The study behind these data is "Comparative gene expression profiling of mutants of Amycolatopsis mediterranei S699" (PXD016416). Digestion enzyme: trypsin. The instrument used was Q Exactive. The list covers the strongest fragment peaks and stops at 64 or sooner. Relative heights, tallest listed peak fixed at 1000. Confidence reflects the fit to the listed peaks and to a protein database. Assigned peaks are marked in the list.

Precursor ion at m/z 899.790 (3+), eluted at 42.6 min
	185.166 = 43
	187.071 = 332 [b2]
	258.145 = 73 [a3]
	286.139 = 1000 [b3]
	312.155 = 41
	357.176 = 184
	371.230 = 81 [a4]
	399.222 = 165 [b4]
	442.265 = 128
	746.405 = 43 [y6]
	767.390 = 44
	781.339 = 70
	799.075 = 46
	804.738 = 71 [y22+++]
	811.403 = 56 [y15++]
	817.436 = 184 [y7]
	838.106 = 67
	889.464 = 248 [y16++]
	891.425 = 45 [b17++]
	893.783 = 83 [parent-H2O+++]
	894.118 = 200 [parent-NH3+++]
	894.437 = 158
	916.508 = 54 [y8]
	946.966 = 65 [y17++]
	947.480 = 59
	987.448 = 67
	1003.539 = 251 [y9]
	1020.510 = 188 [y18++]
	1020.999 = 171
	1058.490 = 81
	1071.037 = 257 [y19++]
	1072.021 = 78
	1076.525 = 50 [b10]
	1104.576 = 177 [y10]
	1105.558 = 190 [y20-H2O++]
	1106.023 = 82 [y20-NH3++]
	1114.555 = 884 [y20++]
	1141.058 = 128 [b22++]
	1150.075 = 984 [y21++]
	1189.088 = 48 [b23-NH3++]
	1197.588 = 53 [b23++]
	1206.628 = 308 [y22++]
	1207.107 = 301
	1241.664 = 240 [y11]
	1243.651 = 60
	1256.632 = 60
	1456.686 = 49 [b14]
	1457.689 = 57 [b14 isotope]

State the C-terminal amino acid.
Residue: arginine (R).

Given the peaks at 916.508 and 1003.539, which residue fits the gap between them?
The distance between the peaks is 87.031, which fits the residue mass of serine (S), 87.032.

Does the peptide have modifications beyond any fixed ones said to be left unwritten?
The answer is no.

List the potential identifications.
1. GEVIASTFDRPPADHTSVAELSIER: 99%